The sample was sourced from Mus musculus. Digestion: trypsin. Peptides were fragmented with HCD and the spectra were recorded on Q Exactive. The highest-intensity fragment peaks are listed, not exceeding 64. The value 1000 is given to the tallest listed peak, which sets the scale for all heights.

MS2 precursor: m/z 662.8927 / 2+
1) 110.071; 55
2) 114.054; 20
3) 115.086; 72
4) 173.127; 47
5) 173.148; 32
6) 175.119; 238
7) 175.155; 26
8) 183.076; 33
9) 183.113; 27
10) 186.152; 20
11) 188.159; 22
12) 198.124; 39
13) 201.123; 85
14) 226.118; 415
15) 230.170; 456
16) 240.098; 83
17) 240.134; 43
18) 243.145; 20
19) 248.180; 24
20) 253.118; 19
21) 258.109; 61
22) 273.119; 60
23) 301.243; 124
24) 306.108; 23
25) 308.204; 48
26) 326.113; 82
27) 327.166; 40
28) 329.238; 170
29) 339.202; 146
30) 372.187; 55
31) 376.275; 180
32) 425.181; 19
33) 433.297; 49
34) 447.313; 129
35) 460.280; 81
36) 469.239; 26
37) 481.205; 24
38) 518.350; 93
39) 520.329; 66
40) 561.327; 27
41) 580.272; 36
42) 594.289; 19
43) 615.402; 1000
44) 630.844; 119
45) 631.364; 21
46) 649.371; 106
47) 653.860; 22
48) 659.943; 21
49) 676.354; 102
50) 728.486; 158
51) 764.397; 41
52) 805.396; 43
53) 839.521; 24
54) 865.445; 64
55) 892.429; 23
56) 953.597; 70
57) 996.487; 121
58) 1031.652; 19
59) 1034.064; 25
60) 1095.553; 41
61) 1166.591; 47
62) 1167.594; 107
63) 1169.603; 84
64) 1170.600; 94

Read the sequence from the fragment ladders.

The precursor's neutral mass is 1323.771 Da, given m/z 662.8927 and charge 2+.

y series, reading in from the C-terminus, initial value water plus a proton (19.018):
y1 376.275: +357.257 = K(+229.16)
y2 447.313: +71.038 = A
y3 518.350: +71.037 = A
y4 615.402: +97.052 = P
y5 728.486: +113.084 = L/I
y7 953.597: +225.111 = a gap (could be P + Q, in either order)
The gap from the last y ion to the whole peptide (MH+) is 371.18, which corresponds to a gap of unknown composition

For the b series, read from the N-terminus and start from a proton (1.007):
b2 201.123: +200.116 = a gap (could be L/I + S, or T + V, in either order)
b4 372.187: +171.064 = a gap (could be G + N, in either order)
b5 469.239: +97.052 = P

The complement of y 728.486 lies 128.06 from b 469.239: Q

Partial sequence: <gap 200.116><gap 171.064>PQLPAAK(tmt). Any L could be I.

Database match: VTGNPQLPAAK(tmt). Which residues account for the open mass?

VT accounts for the 200.116 gap (calc. 200.116).
GN accounts for the 171.064 gap (calc. 171.064).
Calculated mass 1323.771 Da; observed 1323.771 Da.

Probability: 99%
Ion assignments:
mz,ion
376.275,y1 +K(tmt)
447.313,y2 +A
518.350,y3 +A
615.402,y4 +P
728.486,y5 +L
953.597,y7 +PQ
201.123,b2 +VT
372.187,b4 +GN
469.239,b5 +P
839.521,y6-NH3
183.113,b2-H2O
240.134,b3-H2O
580.272,b6-NH3
173.127,a2
273.119,int TGN
339.202,int PQL
230.170,intact tag